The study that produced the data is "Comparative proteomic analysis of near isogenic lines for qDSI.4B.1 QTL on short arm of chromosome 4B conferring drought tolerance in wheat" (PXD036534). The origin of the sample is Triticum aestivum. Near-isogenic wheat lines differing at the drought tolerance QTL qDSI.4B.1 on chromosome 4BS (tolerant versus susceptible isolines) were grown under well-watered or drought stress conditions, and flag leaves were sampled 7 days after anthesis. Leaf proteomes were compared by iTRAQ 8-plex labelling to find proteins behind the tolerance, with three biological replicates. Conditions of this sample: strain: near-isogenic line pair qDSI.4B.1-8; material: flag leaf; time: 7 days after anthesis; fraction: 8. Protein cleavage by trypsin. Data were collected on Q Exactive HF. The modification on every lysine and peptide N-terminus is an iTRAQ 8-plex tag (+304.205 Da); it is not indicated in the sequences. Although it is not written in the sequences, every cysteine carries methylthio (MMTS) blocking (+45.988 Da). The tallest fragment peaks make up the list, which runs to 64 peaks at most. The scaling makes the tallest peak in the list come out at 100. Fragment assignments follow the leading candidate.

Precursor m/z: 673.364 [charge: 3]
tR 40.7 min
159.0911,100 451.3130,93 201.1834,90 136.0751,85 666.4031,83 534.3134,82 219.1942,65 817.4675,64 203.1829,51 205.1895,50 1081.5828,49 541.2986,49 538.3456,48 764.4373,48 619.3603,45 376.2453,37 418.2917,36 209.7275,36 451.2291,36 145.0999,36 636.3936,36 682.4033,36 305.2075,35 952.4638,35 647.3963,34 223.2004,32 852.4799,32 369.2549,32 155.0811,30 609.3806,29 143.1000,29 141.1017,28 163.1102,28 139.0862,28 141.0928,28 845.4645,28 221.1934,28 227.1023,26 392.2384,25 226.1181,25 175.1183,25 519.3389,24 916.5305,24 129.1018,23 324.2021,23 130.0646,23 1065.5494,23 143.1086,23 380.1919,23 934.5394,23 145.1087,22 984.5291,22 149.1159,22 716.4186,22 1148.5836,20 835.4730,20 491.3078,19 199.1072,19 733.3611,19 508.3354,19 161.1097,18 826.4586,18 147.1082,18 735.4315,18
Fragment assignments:
451.3130,y1
538.3456,y2
609.3806,y3
666.4031,y4
852.4799,y5
392.2384,b1
491.3078,b2
619.3603,b3
952.4638,b6
1065.5494,b7
1148.5836,b8-H2O
159.0911,Imm-W
305.2075,tag ion
Putative peptide: SVQM(ox)EGLTWGASK (confidence 0.99)
Monoisotopic mass: 2017.0764 Da | Bonds covered: 10 of 12 | Order not shown by the fragments: M4-G6